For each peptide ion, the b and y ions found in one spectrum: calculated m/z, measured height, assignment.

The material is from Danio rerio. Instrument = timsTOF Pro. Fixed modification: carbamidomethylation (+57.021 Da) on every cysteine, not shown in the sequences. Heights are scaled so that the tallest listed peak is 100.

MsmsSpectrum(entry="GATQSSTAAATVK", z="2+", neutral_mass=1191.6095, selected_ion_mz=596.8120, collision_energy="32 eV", peak_list=[(230.11, 31, "b3"), (347.23, 82, "y3"), (418.27, 15, "y4"), (445.20, 15, "b5"), (489.30, 18, "y5"), (560.34, 28, "y6"), (633.28, 14, "b7"), (661.39, 30, "y7"), (748.42, 62, "y8"), (835.45, 100, "y9"), (963.51, 27, "y10")])

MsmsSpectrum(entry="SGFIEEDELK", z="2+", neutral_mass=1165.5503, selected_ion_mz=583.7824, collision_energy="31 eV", peak_list=[(260.20, 6, "y2"), (389.24, 2, "y3"), (405.21, 3, "b4"), (504.27, 7, "y4"), (534.26, 3, "b5"), (633.31, 23, "y5"), (663.30, 2, "b6"), (762.35, 100, "y6"), (778.33, 2, "b7"), (875.44, 49, "y7"), (907.37, 1, "b8"), (1022.50, 3, "y8"), (1079.53, 2, "y9")])

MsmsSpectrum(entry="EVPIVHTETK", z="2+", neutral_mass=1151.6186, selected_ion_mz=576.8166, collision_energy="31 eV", peak_list=[(229.12, 2, "b2"), (248.16, 14, "y2"), (326.17, 2, "b3"), (377.20, 14, "y3"), (439.26, 2, "b4"), (478.25, 43, "y4"), (538.32, 9, "b5"), (615.31, 48, "y5"), (675.38, 2, "b6"), (714.38, 100, "y6"), (776.43, 9, "b7"), (827.46, 23, "y7"), (905.47, 2, "b8"), (924.51, 45, "y8")])

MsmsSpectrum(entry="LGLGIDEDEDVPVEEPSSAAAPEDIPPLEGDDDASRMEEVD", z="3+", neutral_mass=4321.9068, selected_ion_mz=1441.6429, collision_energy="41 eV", peak_list=[(813.40, 58, "b8"), (887.88, 32, "y16(2+)"), (1051.44, 62, "y9"), (1114.98, 51, "y20(2+)"), (1150.50, 100, "y21(2+)"), (1156.54, 15, "b11"), (1357.09, 69, "y26(2+)"), (1421.61, 42, "y27(2+)"), (1467.55, 18, "y13"), (1584.20, 78, "y30(2+)")])

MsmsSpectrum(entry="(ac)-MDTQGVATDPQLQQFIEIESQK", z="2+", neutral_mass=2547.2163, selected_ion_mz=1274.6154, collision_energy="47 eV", peak_list=[(362.20, 15, "y3"), (390.13, 48, "b3"), (491.25, 78, "y4"), (518.19, 79, "b4"), (575.21, 100, "b5"), (604.33, 57, "y5"), (674.28, 75, "b6"), (733.37, 67, "y6"), (745.32, 88, "b7"), (846.37, 13, "b8"), (846.46, 13, "y7"), (961.39, 16, "b9"), (993.53, 34, "y8"), (1121.58, 16, "y9"), (1249.64, 48, "y10"), (1299.59, 16, "b12"), (1362.73, 69, "y11"), (1427.65, 46, "b13"), (1587.84, 60, "y13")])

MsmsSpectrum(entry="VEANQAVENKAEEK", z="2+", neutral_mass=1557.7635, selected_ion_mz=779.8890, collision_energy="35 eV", peak_list=[(405.20, 42, "y3"), (604.33, 75, "y5"), (613.29, 70, "b6"), (718.37, 47, "y6"), (841.41, 16, "b8"), (847.42, 34, "y7"), (946.48, 100, "y8"), (1017.52, 55, "y9"), (1412.67, 16, "b13")])

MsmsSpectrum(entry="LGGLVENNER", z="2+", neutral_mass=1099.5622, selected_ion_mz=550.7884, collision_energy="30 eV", peak_list=[(228.13, 37, "b3"), (304.16, 11, "y2"), (341.22, 33, "b4"), (418.20, 12, "y3"), (440.29, 15, "b5"), (532.25, 31, "y4"), (569.33, 12, "b6"), (661.29, 100, "y5"), (760.36, 56, "y6"), (797.42, 2, "b8"), (873.44, 11, "y7"), (930.46, 11, "y8"), (987.49, 10, "y9")])

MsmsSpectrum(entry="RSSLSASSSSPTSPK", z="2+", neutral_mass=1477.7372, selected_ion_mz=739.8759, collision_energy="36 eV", peak_list=[(244.14, 27, "b2"), (244.17, 82, "y2"), (331.17, 59, "b3"), (331.20, 100, "y3"), (432.25, 41, "y4"), (529.30, 64, "y5"), (531.29, 40, "b5"), (602.33, 49, "b6"), (616.33, 46, "y6"), (689.36, 71, "b7"), (703.36, 77, "y7"), (776.39, 76, "b8"), (790.39, 32, "y8"), (863.42, 40, "b9"), (877.43, 27, "y9"), (948.46, 12, "y10"), (950.45, 24, "b10"), (1035.50, 12, "y11"), (1148.55, 35, "b12"), (1148.58, 14, "y12"), (1235.59, 41, "b13"), (1235.61, 35, "y13")])

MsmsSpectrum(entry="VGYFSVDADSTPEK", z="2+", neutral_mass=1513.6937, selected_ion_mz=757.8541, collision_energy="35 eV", peak_list=[(276.16, 66, "y2"), (320.16, 69, "b3"), (373.21, 100, "y3"), (467.23, 62, "b4"), (474.26, 45, "y4"), (554.26, 21, "b5"), (561.29, 48, "y5"), (653.33, 10, "b6"), (676.31, 45, "y6"), (747.35, 57, "y7"), (768.36, 25, "b7"), (839.39, 23, "b8"), (862.38, 97, "y8"), (954.42, 11, "b9"), (961.45, 40, "y9"), (1041.45, 21, "b10"), (1048.48, 75, "y10"), (1195.55, 11, "y11"), (1415.63, 44, "y13")])

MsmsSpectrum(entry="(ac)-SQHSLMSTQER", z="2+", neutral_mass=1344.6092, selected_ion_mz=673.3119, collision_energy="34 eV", peak_list=[(258.11, 6, "b2"), (304.16, 6, "y2"), (395.17, 100, "b3"), (432.22, 10, "y3"), (482.20, 55, "b4"), (533.27, 23, "y4"), (595.28, 24, "b5"), (620.30, 63, "y5"), (726.32, 22, "b6"), (751.34, 45, "y6"), (813.36, 11, "b7"), (864.42, 13, "y7"), (951.46, 58, "y8"), (1088.52, 6, "y9")])

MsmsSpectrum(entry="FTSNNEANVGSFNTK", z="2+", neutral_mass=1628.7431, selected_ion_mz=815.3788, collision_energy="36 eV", peak_list=[(248.16, 52, "y2"), (249.12, 78, "b2"), (362.20, 84, "y3"), (450.20, 69, "b4"), (509.27, 77, "y4"), (564.24, 100, "b5"), (596.30, 94, "y5"), (653.33, 100, "y6"), (693.28, 61, "b6"), (752.39, 68, "y7"), (764.32, 100, "b7"), (866.44, 11, "y8"), (878.36, 41, "b8"), (937.47, 80, "y9"), (977.43, 22, "b9"), (1034.45, 21, "b10"), (1066.52, 22, "y10"), (1121.49, 10, "b11"), (1180.56, 82, "y11"), (1294.60, 60, "y12"), (1381.63, 28, "y13")])

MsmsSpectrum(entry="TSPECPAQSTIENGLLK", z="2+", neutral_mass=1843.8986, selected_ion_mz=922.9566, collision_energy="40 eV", peak_list=[(260.20, 23, "y2"), (373.28, 34, "y3"), (415.18, 27, "b4"), (430.30, 28, "y4"), (544.35, 36, "y5"), (575.21, 92, "b5"), (672.27, 36, "b6"), (673.39, 37, "y6"), (743.30, 44, "b7"), (786.47, 18, "y7"), (871.36, 49, "b8"), (887.52, 21, "y8"), (958.39, 27, "b9"), (974.55, 100, "y9"), (1102.61, 21, "y10"), (1172.53, 10, "b11"), (1173.65, 17, "y11"), (1270.70, 55, "y12"), (1301.57, 28, "b12")])